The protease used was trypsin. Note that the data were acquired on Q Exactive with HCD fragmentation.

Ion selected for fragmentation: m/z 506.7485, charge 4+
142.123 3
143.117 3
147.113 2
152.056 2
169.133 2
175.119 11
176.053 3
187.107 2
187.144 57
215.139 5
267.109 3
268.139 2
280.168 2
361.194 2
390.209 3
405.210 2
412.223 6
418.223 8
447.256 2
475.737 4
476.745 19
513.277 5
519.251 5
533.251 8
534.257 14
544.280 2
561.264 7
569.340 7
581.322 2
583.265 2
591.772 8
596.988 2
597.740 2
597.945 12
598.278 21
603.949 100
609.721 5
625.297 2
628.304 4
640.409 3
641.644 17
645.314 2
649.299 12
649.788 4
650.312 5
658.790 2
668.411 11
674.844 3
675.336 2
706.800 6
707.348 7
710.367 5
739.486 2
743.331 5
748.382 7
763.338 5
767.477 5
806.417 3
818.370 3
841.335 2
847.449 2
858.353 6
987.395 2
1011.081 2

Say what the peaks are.
175.119 y1
405.210 y3
412.223 y6(2+)
476.745 y7(2+)
534.257 y8(2+)
591.772 y9(2+)
706.800 y11(2+)
763.338 y12(2+)
561.264 y13(3+)
603.949 y14(3+)
641.644 y15(3+)
215.139 b2
544.280 y4-NH3
707.348 y5-NH3
806.417 y6-NH3
583.265 y9-NH3(2+)
187.144 a2
513.277 internal QRID

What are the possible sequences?
TIQRIDDDDEVYRTER - 99%